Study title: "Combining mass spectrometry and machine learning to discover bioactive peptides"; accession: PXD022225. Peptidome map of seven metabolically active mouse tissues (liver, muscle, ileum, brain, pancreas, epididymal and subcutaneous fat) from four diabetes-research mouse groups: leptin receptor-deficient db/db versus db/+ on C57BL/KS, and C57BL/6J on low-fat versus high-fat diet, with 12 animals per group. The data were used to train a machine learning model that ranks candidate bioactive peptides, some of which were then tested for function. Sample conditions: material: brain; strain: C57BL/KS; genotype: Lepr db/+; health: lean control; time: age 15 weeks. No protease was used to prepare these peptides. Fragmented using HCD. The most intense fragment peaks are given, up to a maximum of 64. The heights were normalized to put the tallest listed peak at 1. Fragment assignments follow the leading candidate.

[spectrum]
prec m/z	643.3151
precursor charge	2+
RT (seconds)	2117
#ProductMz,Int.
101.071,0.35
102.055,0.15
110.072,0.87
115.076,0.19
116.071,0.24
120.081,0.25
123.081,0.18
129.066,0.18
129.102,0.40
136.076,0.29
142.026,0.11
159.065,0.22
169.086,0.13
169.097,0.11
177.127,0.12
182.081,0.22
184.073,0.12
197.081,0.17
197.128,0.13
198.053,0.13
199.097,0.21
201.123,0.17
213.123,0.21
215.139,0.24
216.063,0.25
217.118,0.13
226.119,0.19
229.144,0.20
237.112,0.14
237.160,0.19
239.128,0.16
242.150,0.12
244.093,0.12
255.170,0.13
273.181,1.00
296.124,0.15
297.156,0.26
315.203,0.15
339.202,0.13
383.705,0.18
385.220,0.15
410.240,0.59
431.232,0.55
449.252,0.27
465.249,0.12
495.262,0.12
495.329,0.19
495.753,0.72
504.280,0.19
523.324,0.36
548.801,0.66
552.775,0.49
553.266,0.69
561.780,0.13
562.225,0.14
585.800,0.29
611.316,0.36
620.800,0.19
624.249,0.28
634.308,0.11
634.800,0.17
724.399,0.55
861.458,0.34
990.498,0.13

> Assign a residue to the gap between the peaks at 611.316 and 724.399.
For a gap of 113.083, the match is leucine or isoleucine (L/I), with residue mass 113.084.

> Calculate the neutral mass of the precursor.
With 1.00728 as the proton mass, (m/z − 1.00728) × 2 = 1284.616 Da.

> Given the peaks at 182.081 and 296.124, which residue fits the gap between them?
The residue matching the gap of 114.043 is asparagine (N), residue mass 114.043.

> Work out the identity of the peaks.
[(182.081, "y1 +Y"), (296.124, "y2 +N"), (562.225, "y4 +HE"), (585.800, "y9^2"), (385.220, "b3 +DIR"), (611.316, "b5 +PE"), (724.399, "b6 +I"), (861.458, "b7 +H"), (431.232, "b7^2"), (990.498, "b8 +E"), (495.753, "b8^2"), (552.775, "b9^2 +N"), (465.249, "b4-NH3"), (297.156, "b5-H2O^2"), (201.123, "a2"), (634.308, "prec-H2O^2"), (634.800, "prec-NH3^2"), (102.055, "immonium E"), (110.072, "immonium H"), (136.076, "immonium Y")]

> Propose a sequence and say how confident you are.
DIRPEIHENY
Estimated probability: 0.99

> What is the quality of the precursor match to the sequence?
Error in ppm: +4.5 (calculated m/z 643.3122).

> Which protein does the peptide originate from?
V-type proton ATPase subunit G 1 (Atp6v1g1, Q9CR51), residues 105 to 114.

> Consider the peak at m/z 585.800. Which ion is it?
mz=585.800; ion=y9^2; description=the last 9 residues (IRPEIHENY), charge 2+